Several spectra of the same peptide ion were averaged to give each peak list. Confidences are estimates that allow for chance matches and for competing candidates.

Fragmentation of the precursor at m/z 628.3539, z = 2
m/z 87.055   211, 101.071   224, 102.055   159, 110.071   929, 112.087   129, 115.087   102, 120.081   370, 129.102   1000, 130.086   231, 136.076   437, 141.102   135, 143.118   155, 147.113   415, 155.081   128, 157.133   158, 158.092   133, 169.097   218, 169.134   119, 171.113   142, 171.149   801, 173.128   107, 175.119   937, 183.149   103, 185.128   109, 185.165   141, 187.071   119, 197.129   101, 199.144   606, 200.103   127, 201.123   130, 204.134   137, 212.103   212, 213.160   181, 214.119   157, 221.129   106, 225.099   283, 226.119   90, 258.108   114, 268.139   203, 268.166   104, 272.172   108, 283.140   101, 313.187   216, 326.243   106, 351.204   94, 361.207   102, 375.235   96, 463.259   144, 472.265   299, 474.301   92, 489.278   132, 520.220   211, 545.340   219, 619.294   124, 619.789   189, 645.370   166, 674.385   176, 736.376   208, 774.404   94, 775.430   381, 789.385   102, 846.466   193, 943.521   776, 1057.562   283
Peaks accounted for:
mz,ion
175.119,y1
171.149,a2
943.521,y9
199.144,b2
775.430,y7
472.265,y9^2+
1057.562,y10
545.340,y5
313.187,b3
87.055,imm. N
846.466,y8
674.385,y6
102.055,imm. E
158.092,y1-NH3
112.087,imm. R-NH3
283.140,int NPA
375.235,y3
474.301,y4
Suggested sequence: VVNPATEAVISR
Estimated confidence: very strong, 99%
PTMs: none
Elemental formula: C54H94N16O18
Explained intensity: 39%
Cleavages seen: 9 of 11
Protein match: Lactaldehyde dehydrogenase (aldA, P25553)

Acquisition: Taxon: Escherichia coli. Acquired with HCD fragmentation.